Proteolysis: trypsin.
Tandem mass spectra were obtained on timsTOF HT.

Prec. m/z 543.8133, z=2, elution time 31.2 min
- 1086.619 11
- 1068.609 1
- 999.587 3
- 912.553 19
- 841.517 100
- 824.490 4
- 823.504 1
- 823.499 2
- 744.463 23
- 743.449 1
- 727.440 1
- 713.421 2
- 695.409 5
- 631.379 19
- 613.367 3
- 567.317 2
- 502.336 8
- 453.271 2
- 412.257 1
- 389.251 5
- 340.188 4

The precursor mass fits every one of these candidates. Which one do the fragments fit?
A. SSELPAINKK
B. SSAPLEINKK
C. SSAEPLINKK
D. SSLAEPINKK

SSAPLEINKK, option B. Looking at matched b and y ions, we get 4 for A, 7 for B, 5 for C and 4 for D.

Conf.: 0.99
Ion assignments: 340.188 (int. PLE); 389.251 (y3); 412.257 (y7-H2O 2+); 453.271 (int. PLEI); 502.336 (y4); 567.317 (int. PLEIN); 613.367 (y5-H2O); 631.379 (y5); 695.409 (int. PLEINK); 727.440 (y6-NH3); 744.463 (y6); 823.504 (y7-H2O); 824.490 (y7-NH3); 841.517 (y7); 912.553 (y8); 999.587 (y9); 1086.619 (prec)